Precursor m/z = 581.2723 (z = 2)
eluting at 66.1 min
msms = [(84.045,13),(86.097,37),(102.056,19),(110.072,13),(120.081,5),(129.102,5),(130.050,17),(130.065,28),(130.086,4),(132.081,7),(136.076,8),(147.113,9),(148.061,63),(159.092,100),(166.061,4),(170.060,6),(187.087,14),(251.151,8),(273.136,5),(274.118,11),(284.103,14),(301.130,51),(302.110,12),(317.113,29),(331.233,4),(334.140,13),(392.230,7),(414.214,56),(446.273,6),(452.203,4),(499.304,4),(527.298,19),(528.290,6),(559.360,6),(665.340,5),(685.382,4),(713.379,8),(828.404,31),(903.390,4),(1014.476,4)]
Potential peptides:
1. YHLLWDWE (prob. 99%)
Modified residues: none; Error: +0.8 ppm; Matched intensity: 76%; Bond coverage: 6 of 7; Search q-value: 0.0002
Peak assignments: 84.045 Imm-E-H2O | 86.097 Imm-L/I | 102.056 Imm-E | 110.072 Imm-H | 130.050 y1-H2O | 136.076 Imm-Y | 148.061 y1 | 159.092 Imm-W | 251.151 internal HL | 273.136 a2 | 274.118 internal WD-CO | 301.130 b2 | 302.110 internal WD | 334.140 y2 | 414.214 b3 | 499.304 a4 | 527.298 b4 | 528.290 internal LLWD | 685.382 a5 | 713.379 b5 | 828.404 b6 | 1014.476 b7

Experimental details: The sample was taken from Photorhabdus laumondii. Protease used: trypsin. The peptides were measured on Q Exactive.